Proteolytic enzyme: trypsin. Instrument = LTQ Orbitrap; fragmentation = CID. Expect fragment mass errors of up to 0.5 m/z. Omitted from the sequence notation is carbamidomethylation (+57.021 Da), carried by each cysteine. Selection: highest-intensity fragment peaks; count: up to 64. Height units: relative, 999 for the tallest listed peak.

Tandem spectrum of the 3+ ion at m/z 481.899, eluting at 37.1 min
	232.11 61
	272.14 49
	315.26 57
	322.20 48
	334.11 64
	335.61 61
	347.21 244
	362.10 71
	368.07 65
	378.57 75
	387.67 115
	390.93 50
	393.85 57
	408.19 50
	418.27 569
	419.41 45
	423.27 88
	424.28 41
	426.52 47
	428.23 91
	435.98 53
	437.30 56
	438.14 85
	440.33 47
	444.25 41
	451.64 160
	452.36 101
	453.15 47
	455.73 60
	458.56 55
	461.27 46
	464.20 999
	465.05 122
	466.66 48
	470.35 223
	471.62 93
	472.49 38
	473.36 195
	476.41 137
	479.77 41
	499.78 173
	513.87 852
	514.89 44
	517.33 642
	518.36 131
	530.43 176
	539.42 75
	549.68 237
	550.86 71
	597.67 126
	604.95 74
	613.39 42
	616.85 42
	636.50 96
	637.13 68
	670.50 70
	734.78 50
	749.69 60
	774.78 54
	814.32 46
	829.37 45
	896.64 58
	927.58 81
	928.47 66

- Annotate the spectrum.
  - y2, 232.11
- y3, 347.21
- y4, 418.27
- y5, 517.33
- y8++, 387.67
- b5, 539.42
- b8, 814.32
- b9, 927.58
- b9++, 464.20
- b10++, 513.87
- b11++, 549.68
- y6-NH3, 613.39
- y4 isotope, 419.41
- y5 isotope, 518.36

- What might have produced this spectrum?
  HCGLAMSGLVADGR
Estimated confidence: confident, 99%